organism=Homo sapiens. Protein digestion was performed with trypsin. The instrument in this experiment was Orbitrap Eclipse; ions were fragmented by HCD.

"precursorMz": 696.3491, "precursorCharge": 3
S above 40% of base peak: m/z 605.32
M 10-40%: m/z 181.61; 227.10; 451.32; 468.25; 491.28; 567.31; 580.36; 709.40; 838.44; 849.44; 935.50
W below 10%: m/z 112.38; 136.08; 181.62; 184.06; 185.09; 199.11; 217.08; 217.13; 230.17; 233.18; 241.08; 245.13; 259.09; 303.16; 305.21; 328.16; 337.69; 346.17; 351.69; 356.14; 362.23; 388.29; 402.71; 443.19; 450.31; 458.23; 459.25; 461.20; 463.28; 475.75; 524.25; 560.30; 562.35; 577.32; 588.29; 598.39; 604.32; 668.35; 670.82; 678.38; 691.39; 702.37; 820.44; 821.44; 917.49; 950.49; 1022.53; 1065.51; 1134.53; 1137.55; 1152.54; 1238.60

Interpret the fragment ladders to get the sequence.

The precursor has m/z 696.3491 and charge 3+, which gives a neutral mass of 2086.025 Da.

From a start of water plus a proton (19.018), the y ions read from the C-terminal end:
y1 451.32: +432.30 = K(+304.21)
y2 580.36: +129.04 = E
y3 709.40: +129.04 = E
y4 838.44: +129.04 = E
y5 935.50: +97.06 = P
y6 1022.53: +87.03 = S
y7 1137.55: +115.02 = D
y8 1238.60: +101.05 = T
Step from the final y ion to the whole peptide (MH+): 848.43 = an open gap

b series | from N-terminus | start H+ (1.007):
b1 362.23: +361.22 = G with the terminal +304.21
b2 491.28: +129.05 = E
b3 605.32: +114.04 = N
b4 702.37: +97.05 = P
b5 849.44: +147.07 = F
b6 950.49: +101.05 = T
b7 1065.51: +115.02 = D
b8 1152.54: +87.03 = S

(tmtpro)-GENPFTDSPEEEK(tmtpro) matches; calculated mass 2086.035 Da.

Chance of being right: 99%
Annotated peaks: 185.09 int. SP, 199.11 int. PE-28, 217.08 int. TD, 217.13 int. PF-28, 227.10 int. PE, 241.08 int. EE-18, 245.13 int. PF, 259.09 int. EE, 305.21 whole tag, 328.16 int. PFT-18, 346.17 int. PFT, 356.14 int. PEE, 362.23 b1, 451.32 y1, 459.25 y5-18^2, 461.20 int. PFTD, 463.28 a2, 468.25 y5^2, 491.28 b2, 562.35 y2-18, 577.32 a3, 580.36 y2, 588.29 b3-17, 605.32 b3, 691.39 y3-18, 702.37 b4, 709.40 y3, 820.44 y4-18, 821.44 a5, 838.44 y4, 849.44 b5, 917.49 y5-18, 935.50 y5, 950.49 b6, 1022.53 y6, 1065.51 b7, 1134.53 b8-18, 1137.55 y7, 1152.54 b8, 1238.60 y8